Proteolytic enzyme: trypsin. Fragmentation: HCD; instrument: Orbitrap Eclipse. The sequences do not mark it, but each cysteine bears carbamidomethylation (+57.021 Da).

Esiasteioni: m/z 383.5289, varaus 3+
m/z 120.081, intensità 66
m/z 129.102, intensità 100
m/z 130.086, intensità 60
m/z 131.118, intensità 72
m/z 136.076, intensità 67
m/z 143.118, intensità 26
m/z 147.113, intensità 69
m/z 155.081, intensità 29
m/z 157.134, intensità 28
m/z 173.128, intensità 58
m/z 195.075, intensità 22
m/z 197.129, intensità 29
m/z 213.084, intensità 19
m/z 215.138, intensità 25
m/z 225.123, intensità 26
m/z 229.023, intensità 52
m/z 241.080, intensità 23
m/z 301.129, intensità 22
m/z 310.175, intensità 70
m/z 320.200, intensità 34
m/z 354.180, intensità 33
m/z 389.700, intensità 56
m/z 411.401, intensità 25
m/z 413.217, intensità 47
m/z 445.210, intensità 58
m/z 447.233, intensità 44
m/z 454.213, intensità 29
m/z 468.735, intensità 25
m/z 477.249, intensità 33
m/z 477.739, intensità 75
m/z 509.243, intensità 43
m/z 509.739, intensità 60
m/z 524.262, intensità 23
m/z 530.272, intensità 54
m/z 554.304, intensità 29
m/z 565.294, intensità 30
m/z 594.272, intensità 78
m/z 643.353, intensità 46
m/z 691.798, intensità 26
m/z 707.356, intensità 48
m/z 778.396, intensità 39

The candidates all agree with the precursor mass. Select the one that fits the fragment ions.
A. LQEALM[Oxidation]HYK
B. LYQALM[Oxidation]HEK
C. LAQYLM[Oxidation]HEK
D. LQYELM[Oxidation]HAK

The peptide is LQEALM[Oxidation]HYK (A).

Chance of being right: 99%
Peak identities:
  147.113 y1
  310.175 y2
  447.233 y3
  594.272 y4
  707.356 y5
  354.180 y5^2
  778.396 y6
  389.700 y6^2
  454.213 y7^2
  129.102 y1-H2O
  130.086 y1-NH3
  530.272 y4-CH4SO
  643.353 y5-CH4SO
  445.210 y7-H2O^2
  509.243 y8-H2O^2
  509.739 y8-NH3^2
  225.123 b2-NH3
  301.129 internal HY
  136.076 imm. Y